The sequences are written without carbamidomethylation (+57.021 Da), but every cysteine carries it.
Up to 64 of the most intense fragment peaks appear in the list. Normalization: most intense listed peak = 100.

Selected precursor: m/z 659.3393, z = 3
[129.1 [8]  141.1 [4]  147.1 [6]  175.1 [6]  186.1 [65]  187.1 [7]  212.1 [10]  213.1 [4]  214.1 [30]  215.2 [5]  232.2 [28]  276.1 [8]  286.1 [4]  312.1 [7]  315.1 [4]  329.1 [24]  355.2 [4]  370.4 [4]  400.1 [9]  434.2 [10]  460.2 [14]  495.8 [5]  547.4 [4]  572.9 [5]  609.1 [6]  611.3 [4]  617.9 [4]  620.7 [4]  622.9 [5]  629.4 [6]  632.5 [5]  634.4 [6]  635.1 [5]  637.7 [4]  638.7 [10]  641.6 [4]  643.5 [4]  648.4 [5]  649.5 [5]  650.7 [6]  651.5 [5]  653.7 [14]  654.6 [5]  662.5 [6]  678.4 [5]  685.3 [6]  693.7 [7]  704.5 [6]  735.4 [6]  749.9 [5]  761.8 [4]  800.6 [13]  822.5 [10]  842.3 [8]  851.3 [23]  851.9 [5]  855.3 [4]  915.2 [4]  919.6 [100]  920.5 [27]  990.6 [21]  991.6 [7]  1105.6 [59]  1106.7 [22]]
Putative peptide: M(ox)KTTLQLVQGRPCDNAK
Estimated probability: 0.99
Could also be: n/a
Calculated mass: 1974.9979 Da
Precursor mass error: -0.9 ppm
Explained intensity: 15%
Cleavages seen: 8 of 16
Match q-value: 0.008
Order taken from the database: L5-Q6, V8-R11, P12-A16
Interpreted peaks: 851.3 = y15^2+; 460.2 = b4-18; 653.7 = prec-18^3+; 800.6 = y14^2+; 129.1 = y1-18; 276.1 = b2; 147.1 = y1; 629.4 = y11^2+; 704.5 = y6; 749.9 = y13^2+; 572.9 = y10^2+; 915.2 = y16^2+

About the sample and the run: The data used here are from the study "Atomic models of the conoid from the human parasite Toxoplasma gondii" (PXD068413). Material from Toxoplasma gondii was analysed. Digested with trypsin. The measurements were made on Orbitrap Eclipse. MS2 resolution: low (0.5 m/z tolerance).